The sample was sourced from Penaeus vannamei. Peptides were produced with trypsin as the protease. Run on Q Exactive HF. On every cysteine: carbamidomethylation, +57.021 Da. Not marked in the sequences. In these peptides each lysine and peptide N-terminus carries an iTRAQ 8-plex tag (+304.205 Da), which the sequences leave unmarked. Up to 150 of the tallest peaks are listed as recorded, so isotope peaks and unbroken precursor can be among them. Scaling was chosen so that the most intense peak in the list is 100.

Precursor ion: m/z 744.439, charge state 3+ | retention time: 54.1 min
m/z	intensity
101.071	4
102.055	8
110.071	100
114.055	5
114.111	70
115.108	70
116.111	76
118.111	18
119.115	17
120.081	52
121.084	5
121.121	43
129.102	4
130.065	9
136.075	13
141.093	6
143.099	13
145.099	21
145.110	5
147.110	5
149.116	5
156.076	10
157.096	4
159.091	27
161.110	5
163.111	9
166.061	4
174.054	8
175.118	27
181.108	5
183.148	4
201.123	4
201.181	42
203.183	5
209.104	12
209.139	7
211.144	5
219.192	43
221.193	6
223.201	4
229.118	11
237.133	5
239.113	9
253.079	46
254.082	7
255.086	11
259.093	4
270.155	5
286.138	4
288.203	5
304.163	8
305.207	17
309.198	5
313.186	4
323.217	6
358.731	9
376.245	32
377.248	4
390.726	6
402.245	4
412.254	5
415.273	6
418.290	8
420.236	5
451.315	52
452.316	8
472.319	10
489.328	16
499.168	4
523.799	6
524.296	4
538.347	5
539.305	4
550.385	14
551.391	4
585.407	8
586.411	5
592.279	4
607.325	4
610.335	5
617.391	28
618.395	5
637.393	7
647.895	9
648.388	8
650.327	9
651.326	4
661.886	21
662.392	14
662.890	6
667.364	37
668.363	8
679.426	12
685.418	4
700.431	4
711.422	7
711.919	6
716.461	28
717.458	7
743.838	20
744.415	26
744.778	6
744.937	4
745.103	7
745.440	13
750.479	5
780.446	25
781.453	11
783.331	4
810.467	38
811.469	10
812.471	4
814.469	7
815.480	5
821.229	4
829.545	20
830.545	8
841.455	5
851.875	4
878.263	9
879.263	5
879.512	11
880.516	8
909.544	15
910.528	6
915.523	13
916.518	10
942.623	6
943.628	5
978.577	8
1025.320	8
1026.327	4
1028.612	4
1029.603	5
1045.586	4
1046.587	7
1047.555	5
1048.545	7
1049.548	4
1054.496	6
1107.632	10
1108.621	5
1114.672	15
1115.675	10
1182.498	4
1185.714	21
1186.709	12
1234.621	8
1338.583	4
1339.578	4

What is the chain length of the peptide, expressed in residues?
It contains 15 residues.

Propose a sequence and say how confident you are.
AIQVILGDAHVMEVK, probability 0.99

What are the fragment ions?
Imm-Q (101.071), Imm-E (102.055), Imm-H (110.071), tag reporter (114.111), tag reporter (115.108), tag reporter (116.111), tag reporter (118.111), tag reporter (119.115), tag reporter (121.121), int(LGD) (286.138), b_1 (376.245), b_1 isotope (377.248), y_1 (451.315), y_1 isotope (452.316), b_2 (489.328), y_6++ (523.799), y_6++ isotope (524.296), y_2 (550.385), y_2 isotope (551.391), b_3 (617.391), b_3 isotope (618.395), b_10++ (661.886), b_10++ isotope (662.392), b_10++ 2nd isotope (662.890), y_3 (679.426), b_11++ (711.422), b_11++ isotope (711.919), b_4 (716.461), b_4 isotope (717.458), y_4 (810.467), y_4 isotope (811.469), y_4 2nd isotope (812.471), b_5 (829.545), b_5 isotope (830.545), b_13++ (841.455), y_5 (909.544), b_6 (942.623), b_6 isotope (943.628), y_6 (1046.587), b_8 (1114.672), b_8 isotope (1115.675), b_9 (1185.714), b_9 isotope (1186.709)

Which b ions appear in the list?
b1, b2, b3, b4, b5, b6, b8, b9, b10, b11 and b13.

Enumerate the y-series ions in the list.
y1, y2, y3, y4, y5 and y6.

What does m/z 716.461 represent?
You are looking at b_4 at m/z 716.461, which corresponds to the first 4 residues (AIQV), charge 1+.